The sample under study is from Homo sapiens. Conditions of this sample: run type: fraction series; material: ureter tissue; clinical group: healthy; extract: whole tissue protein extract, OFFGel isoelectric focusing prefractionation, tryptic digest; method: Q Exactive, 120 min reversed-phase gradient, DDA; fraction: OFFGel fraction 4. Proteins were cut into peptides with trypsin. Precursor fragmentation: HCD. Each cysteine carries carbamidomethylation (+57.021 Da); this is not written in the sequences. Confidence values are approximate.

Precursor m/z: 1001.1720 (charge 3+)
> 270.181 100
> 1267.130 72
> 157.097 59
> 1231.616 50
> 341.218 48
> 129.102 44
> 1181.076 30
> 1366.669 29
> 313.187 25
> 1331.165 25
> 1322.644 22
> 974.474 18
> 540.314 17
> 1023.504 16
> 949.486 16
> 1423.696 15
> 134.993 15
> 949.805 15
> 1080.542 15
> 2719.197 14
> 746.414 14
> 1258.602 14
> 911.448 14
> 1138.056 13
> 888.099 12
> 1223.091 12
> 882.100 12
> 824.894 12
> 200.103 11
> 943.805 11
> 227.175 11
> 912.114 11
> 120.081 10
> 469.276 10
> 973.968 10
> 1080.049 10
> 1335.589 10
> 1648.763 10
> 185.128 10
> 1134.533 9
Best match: [+43.0058]-ILAQATSDLVNAIKADAEGESDLENSRK
ID confidence: 90%
Other candidates: n/a
Mods: carbamylation on the N-terminus | Elemental formula: C124H209N37O49 | Calculated mass: 3000.5000 Da | Explained intensity: 81% | Source protein: Talin-1 (TLN1, Q9Y490) | Position in protein: 828-855 | Protein's organism: Homo sapiens | Neutral mass: 3000.494 Da | Stretches of unproven order: S7-D8, N11-I13, K14-E18, G19-D22, L23-K28
Fragment assignments: 129.102 (a1+); 157.097 (b1+); 185.128 (int LA); 200.103 (int AQ); 270.181 (b2+); 313.187 (int LAQ); 341.218 (b3+); 469.276 (b4+); 540.314 (b5+); 746.414 (y6+); 824.894 (y15++); 911.448 (y26+++); 973.968 (y18++); 974.474 (y18++ isotope); 1023.504 (y19++); 1080.049 (y20++); 1080.542 (y20++ isotope); 1134.533 (y10+); 1181.076 (y22++); 1223.091 (y23-NH3++); 1231.616 (y23++); 1258.602 (y24-NH3++); 1267.130 (y24++); 1322.644 (y25-NH3++); 1331.165 (y25++); 1366.669 (y26++); 1648.763 (y15+)